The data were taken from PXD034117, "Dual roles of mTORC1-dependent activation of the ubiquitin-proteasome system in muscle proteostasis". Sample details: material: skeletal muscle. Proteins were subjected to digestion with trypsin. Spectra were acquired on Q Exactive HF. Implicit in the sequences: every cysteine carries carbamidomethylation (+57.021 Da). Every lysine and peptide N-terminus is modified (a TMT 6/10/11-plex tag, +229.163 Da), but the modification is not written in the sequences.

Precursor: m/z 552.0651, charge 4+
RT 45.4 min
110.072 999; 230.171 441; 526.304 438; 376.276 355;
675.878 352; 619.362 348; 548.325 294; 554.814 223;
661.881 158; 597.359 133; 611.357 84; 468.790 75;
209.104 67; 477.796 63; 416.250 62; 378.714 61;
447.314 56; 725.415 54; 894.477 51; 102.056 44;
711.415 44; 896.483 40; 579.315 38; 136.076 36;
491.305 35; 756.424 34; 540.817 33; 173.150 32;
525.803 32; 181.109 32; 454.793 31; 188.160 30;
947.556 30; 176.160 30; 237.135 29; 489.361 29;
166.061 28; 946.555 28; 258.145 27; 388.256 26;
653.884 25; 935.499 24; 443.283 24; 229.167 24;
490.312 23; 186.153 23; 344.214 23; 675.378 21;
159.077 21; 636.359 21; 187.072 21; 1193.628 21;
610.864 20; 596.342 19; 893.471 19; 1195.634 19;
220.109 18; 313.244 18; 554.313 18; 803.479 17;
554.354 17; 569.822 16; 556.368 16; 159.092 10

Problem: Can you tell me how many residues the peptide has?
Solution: Residue count: 13.

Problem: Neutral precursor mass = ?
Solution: It comes to 2204.231 Da, via (m/z − 1.00728) × 4.

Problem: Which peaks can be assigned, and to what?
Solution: 376.276 is y1 +K, 491.305 is y2 +D, 548.325 is y3 +G, 619.362 is y4 +A, 756.424 is y5 +H, 378.714 is y5(2+), 416.250 is b1 +W, 579.315 is b2 +Y, 468.790 is b3(2+) +K, 526.304 is b4(2+) +D, 554.814 is b5(2+) +G, 611.357 is b6(2+) +I, 675.878 is b7(2+) +E, 725.415 is b8(2+) +V, 388.256 is a1, 181.109 is int. HA-CO, 209.104 is int. HA, 237.135 is int. VH, 636.359 is int. YKD, 102.056 is Imm-E, 110.072 is Imm-H, 136.076 is Imm-Y, 159.092 is Imm-W, 230.171 is tag ion

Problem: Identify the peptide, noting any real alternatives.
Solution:
1) WYKDGIEVHAGDK, probability 99%